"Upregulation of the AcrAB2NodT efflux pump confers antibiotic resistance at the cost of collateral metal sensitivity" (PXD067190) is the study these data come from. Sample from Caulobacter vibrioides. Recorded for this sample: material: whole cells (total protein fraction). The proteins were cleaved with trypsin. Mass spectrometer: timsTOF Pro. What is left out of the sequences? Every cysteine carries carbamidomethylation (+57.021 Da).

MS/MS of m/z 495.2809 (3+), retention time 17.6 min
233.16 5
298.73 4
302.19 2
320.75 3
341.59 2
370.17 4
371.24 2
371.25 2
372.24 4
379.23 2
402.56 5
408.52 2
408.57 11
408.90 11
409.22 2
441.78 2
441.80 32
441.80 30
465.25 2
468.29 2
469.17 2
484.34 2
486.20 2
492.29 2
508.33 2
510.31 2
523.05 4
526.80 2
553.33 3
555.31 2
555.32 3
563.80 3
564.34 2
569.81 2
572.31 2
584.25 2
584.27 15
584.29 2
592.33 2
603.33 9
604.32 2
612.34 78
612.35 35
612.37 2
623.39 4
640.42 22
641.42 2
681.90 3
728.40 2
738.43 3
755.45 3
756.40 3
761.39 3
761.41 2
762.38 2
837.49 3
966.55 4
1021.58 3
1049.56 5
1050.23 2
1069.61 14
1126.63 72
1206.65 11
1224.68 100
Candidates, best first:
1. FLPGSQVDIRPVR: 99%
PTMs: none | Molecular formula: C67H110N20O18 | Calculated mass: 1482.8307 Da | Bond coverage: 6 of 12 | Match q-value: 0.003 | Termini: one end was not made by the enzyme
Interpreted peaks:
233.16 5 a2
298.73 4 unassigned
302.19 2 unassigned
320.75 3 unassigned
341.59 2 unassigned
370.17 4 internal-PGSQ
371.24 2 y3
371.25 2 unassigned
372.24 4 unassigned
379.23 2 unassigned
402.56 5 unassigned
408.52 2 unassigned
408.57 11 y11^3+
408.90 11 y11^3+ isotope
409.22 2 unassigned
441.78 2 unassigned
441.80 32 unassigned
441.80 30 unassigned
465.25 2 unassigned
468.29 2 unassigned
469.17 2 unassigned
484.34 2 unassigned
486.20 2 unassigned
492.29 2 unassigned
508.33 2 unassigned
510.31 2 y4-NH3
523.05 4 unassigned
526.80 2 y9-NH3^2+
553.33 3 unassigned
555.31 2 y10-NH3^2+
555.32 3 unassigned
563.80 3 unassigned
564.34 2 unassigned
569.81 2 unassigned
572.31 2 unassigned
584.25 2 unassigned
584.27 15 internal-PGSQVD
584.29 2 unassigned
592.33 2 unassigned
603.33 9 unassigned
604.32 2 unassigned
612.34 78 unassigned
612.35 35 unassigned
612.37 2 unassigned
623.39 4 unassigned
640.42 22 y5
641.42 2 unassigned
681.90 3 unassigned
728.40 2 unassigned
738.43 3 y6-NH3
755.45 3 y6
756.40 3 unassigned
761.39 3 unassigned
761.41 2 unassigned
762.38 2 unassigned
837.49 3 y7-NH3
966.55 4 unassigned
1021.58 3 unassigned
1049.56 5 unassigned
1050.23 2 unassigned
1069.61 14 y9
1126.63 72 y10
1206.65 11 y11-NH3
1224.68 100 unassigned